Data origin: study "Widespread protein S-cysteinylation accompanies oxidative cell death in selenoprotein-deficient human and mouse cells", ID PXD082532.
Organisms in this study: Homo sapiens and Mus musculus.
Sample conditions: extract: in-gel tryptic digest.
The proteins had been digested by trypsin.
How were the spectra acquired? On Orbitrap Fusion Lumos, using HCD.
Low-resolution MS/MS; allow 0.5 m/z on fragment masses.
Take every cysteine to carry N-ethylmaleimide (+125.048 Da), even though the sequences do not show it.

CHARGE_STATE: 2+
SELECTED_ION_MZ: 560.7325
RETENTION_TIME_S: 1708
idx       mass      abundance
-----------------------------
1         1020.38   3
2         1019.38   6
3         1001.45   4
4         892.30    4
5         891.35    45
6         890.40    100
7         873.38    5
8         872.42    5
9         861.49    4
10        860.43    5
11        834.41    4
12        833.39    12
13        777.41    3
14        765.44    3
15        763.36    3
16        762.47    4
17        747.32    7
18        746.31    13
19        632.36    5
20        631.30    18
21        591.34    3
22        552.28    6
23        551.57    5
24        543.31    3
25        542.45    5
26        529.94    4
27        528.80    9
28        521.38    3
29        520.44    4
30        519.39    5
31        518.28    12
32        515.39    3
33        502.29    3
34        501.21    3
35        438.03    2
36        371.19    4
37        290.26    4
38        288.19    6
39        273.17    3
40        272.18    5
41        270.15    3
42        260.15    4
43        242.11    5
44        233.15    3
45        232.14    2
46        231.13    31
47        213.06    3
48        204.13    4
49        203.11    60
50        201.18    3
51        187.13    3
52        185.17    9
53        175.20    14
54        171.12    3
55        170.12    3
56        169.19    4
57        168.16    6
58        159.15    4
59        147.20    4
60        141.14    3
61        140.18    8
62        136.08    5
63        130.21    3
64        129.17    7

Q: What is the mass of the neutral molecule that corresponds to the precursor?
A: It comes to 1119.450 Da, via (m/z − 1.00728) × 2.

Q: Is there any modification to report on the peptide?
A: No, there is none to report.

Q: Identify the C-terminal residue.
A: Arginine [R].

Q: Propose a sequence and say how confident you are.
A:
  TEGSDLCDR 99%

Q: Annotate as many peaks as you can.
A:
mz,ion
175.20,y1
203.11,a2
213.06,b2-18
231.13,b2
260.15,a3
270.15,b3-18
272.18,y2-18
288.19,b3
290.26,y2
518.28,y3
519.39,y3 iso1
631.30,y4
632.36,y4 iso1
746.31,y5
747.32,y5 iso1
833.39,y6
834.41,y6 iso1
872.42,y7-18
890.40,y7
891.35,y7 iso1
1001.45,y8-18
1019.38,y8
1020.38,y8 iso1

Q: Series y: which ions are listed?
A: y1, y2, y3, y4, y5, y6, y7 and y8.

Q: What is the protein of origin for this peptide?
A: Dolichyl-diphosphooligosaccharide--protein glycosyltransferase subunit 1 (RPN1, P04843, Homo sapiens), residues 539 to 547 (shared; other genes: 1).